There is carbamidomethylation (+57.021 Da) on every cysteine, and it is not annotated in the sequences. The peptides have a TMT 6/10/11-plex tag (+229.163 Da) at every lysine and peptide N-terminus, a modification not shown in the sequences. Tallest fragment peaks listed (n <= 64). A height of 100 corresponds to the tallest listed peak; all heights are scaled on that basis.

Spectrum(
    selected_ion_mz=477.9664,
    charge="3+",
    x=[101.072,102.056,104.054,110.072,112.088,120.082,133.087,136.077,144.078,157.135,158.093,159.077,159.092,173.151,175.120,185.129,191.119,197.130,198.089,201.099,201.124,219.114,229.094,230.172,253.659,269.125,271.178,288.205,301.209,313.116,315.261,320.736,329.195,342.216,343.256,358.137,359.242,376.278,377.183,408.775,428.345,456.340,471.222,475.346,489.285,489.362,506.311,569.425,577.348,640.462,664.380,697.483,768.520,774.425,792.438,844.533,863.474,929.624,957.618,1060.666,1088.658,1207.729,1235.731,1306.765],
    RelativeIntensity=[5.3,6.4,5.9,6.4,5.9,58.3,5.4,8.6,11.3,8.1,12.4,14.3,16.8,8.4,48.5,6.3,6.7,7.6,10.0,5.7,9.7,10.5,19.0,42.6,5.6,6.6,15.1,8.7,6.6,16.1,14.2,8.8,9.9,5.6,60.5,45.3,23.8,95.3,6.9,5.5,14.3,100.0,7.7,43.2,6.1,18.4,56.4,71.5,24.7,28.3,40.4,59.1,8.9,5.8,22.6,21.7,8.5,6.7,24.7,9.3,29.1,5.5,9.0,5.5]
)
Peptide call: LIIAGASAFALR (confidence 0.99)
Chemical formula: C64[13C]4H115N16[15N]O16; Precursor error: -2.7 ppm; Matched intensity: 62%; Bonds covered: 11 of 11; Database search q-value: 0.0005; Neutral mass: 1430.877 Da
Assignments: [(175.12, "y1"), (288.21, "y2"), (359.24, "y3"), (506.31, "y4"), (253.66, "y4^2"), (577.35, "y5"), (664.38, "y6"), (792.44, "y8"), (863.47, "y9"), (343.26, "b1"), (456.34, "b2"), (569.43, "b3"), (640.46, "b4"), (697.48, "b5"), (768.52, "b6"), (158.09, "y1-NH3"), (271.18, "y2-NH3"), (342.22, "y3-NH3"), (489.29, "y4-NH3"), (774.43, "y8-H2O"), (315.26, "a1"), (428.35, "a2"), (157.14, "int. IA-CO"), (159.08, "int. AS"), (185.13, "int. IA"), (191.12, "int. AF-CO"), (219.11, "int. AF"), (377.18, "int. ASAF"), (112.09, "imm R-NH3"), (120.08, "imm F"), (230.17, "cleaved tag")]

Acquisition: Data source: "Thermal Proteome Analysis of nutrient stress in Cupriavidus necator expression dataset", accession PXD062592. organism=Cupriavidus necator H16. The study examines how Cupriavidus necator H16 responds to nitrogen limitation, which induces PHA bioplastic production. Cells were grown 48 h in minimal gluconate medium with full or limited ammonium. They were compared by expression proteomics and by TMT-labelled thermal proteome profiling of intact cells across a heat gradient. Recorded for this sample: strain: H16; material: cells. Cleaved with trypsin. MS used: Q Exactive. Multiply charged fragments may be listed at their singly charged m/z, since the data were charge-deconvoluted.